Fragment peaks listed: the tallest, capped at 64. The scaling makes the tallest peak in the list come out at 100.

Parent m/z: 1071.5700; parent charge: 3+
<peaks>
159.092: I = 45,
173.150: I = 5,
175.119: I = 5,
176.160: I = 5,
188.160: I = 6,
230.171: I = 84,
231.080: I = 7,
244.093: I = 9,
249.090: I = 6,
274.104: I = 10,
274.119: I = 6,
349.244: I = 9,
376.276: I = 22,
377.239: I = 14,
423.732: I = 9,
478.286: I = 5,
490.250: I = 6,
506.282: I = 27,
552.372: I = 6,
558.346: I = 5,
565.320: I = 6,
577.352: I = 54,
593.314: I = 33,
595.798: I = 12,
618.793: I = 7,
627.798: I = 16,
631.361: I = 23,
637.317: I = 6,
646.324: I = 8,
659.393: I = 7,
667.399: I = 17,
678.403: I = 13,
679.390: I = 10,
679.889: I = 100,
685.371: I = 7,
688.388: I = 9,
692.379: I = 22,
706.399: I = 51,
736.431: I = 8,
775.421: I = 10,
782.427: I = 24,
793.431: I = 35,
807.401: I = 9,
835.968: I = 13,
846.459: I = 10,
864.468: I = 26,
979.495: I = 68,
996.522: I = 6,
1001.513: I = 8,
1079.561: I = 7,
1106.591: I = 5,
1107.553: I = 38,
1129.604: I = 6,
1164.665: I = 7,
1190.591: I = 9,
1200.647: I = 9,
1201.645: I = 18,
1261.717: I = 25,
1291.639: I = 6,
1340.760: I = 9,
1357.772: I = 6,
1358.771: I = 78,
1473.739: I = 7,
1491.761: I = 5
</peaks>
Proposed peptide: (+229.16)-FESISADQM(+15.99)TLSWLPPK(+229.16)DDGGSK(+229.16)
Chance of being right: 99%
Close rivals: n/a
Modified residues: a TMT 6/10/11-plex tag on the N-terminus, oxidation on M9, a TMT 6/10/11-plex tag on K17 and a TMT 6/10/11-plex tag on K23
Calculated monoisotopic mass: 3211.6680 Da
Share of listed intensity explained: 84%
Bonds covered: 16 of 22
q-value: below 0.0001
Protein match: Titin (Ttn, A2ASS6)
Stretches of unproven order: M9-W13, G20-S22
Labelled peaks: 159.092: immonium W, 230.171: intact tag, 231.080: int. M(+15.99)T-H2O, 244.093: int. DQ, 249.090: int. M(+15.99)T, 274.104: int. SAD, 274.119: int. SW, 349.244: a1, 376.276: y1, 377.239: b1, 478.286: a2, 506.282: b2, 552.372: int. PPK(+229.16), 565.320: a3, 577.352: y4, 593.314: b3, 631.361: y8++, 667.399: int. PPK(+229.16)D, 678.403: a4, 679.889: y9++, 685.371: int. PK(+229.16)DD, 688.388: b4-H2O, 692.379: y5, 706.399: b4, 736.431: y10++, 775.421: b5-H2O, 782.427: int. PPK(+229.16)DD, 793.431: b5, 807.401: y6, 846.459: b6-H2O, 864.468: b6, 979.495: b7, 1079.561: a8, 1107.553: b8, 1164.665: y7, 1190.591: b9-CH4SO, 1261.717: y8, 1291.639: b10-CH4SO, 1340.760: y9-H2O, 1358.771: y9, 1491.761: b12-CH4SO

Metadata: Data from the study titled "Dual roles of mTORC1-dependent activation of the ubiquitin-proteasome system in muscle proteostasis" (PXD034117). This sample is of Mus musculus origin. Experimental condition: material: skeletal muscle. Cleaved with trypsin. MS used: Q Exactive HF.